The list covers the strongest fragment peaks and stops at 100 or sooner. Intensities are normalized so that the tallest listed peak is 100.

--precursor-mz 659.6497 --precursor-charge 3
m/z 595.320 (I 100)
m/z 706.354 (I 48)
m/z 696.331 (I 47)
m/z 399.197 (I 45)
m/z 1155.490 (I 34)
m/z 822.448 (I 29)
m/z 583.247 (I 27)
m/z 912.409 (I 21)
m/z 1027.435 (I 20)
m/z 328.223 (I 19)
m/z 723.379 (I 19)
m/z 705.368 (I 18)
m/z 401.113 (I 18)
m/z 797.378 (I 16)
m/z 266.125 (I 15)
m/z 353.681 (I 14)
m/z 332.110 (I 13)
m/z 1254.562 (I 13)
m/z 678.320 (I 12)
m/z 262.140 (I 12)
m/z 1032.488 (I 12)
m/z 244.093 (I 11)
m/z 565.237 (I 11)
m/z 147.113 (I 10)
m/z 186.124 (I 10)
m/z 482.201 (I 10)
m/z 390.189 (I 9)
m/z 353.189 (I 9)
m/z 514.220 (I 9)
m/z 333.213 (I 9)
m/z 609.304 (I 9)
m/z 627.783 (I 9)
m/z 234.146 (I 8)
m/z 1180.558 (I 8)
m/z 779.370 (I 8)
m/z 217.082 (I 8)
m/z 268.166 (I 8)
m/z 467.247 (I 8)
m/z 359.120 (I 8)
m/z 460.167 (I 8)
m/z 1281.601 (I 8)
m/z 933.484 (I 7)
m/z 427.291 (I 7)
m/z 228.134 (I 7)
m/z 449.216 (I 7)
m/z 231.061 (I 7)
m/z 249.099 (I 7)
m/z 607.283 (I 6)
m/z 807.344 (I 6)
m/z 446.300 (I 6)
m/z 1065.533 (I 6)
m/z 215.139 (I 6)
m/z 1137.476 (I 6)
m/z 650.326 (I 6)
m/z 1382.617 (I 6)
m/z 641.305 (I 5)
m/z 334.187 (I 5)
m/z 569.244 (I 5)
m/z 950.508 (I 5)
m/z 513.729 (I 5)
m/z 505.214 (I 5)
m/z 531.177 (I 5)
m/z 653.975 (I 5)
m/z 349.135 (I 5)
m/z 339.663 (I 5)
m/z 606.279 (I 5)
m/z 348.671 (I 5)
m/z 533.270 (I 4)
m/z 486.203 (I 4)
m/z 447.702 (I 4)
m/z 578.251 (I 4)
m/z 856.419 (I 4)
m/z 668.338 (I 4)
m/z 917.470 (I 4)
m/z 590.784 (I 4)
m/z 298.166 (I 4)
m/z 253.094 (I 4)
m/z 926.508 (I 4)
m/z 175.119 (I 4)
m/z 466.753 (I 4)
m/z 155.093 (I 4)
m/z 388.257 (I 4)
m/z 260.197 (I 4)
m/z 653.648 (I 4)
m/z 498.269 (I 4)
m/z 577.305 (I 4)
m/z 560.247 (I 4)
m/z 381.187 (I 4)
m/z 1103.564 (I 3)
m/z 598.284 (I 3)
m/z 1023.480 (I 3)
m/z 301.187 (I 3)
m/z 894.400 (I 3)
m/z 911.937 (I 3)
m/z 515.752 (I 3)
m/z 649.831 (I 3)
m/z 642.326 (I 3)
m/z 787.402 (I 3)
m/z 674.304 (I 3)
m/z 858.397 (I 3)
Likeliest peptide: HQSETLTDDQVQPVHDK 99%
Modifications: none | Precursor error: +1.9 ppm | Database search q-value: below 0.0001 | Stretches of unproven order: H1-Q2, S3-E4
Matched peaks: 147.113 y1 | 215.139 internal-TL | 217.082 internal-SE | 228.134 internal-QV | 231.061 internal-DD | 244.093 internal-DQ | 249.099 b2-NH3 | 253.094 internal-HD | 262.140 y2 | 266.125 b2 | 298.166 y5^2 | 332.110 internal-TDD | 334.187 internal-PVH | 339.663 b6-H2O^2 | 348.671 b6^2 | 353.189 y6-H2O^2 | 353.681 y6-NH3^2 | 359.120 internal-DDQ | 381.187 y3-H2O | 390.189 b7-H2O^2 | 399.197 y3 | 447.702 b8-H2O^2 | 449.216 internal-PVHD | 460.167 internal-TDDQ | 466.753 y8-H2O^2 | 467.247 y8-NH3^2 | 482.201 b4 | 498.269 y4 | 505.214 b9-H2O^2 | 514.220 b9^2 | 533.270 y9^2 | 565.237 b5-H2O | 569.244 b10-H2O^2 | 577.305 y5-H2O | 578.251 b10^2 | 583.247 b5 | 590.784 y10^2 | 595.320 y5 | 627.783 b11^2 | 641.305 y11^2 | 653.648 prec-H2O^3 | 653.975 prec-NH3^3 | 668.338 a6 | 678.320 b6-H2O | 696.331 b6 | 705.368 y6-H2O | 706.354 y6-NH3 | 723.379 y6 | 779.370 b7-H2O | 797.378 b7 | 822.448 y7 | 856.419 y15^2 | 858.397 b15^2 | 894.400 b8-H2O | 912.409 b8 | 933.484 y8-NH3 | 950.508 y8 | 1027.435 b9 | 1065.533 y9 | 1137.476 b10-H2O | 1155.490 b10 | 1180.558 y10 | 1254.562 b11 | 1281.601 y11 | 1382.617 b12

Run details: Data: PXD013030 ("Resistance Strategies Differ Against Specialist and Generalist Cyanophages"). Digestion protease: trypsin. Instrument: Q Exactive; fragmentation: HCD.